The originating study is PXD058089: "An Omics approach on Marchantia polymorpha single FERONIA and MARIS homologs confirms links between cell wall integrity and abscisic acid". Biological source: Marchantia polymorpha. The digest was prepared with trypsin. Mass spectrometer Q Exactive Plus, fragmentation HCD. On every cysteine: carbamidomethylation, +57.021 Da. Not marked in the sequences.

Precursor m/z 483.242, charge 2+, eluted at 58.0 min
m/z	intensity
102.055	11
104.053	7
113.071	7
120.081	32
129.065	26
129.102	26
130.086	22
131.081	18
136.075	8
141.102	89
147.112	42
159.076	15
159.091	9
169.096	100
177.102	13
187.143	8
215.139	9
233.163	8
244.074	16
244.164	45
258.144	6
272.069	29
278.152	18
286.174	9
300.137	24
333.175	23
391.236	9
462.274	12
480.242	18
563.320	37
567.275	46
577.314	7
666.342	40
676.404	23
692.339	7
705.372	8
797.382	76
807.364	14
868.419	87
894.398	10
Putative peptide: ECITALMK (prob. 99%)
Elemental formula: C40H72N10O13S2
Bonds covered: 6 of 7
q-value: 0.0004
Measured neutral mass: 964.469 Da
Order not fixed by the main ion series: E1-C2
Identified fragments: 147.112 y1 +K, 278.152 y2 +M, 391.236 y3 +L, 462.274 y4 +A, 563.320 y5 +T, 676.404 y6 +I, 129.102 y1-H2O, 130.086 y1-NH3, 272.069 b2-H2O, 102.055 a1, 286.174 internal ITA, 104.053 imm(M)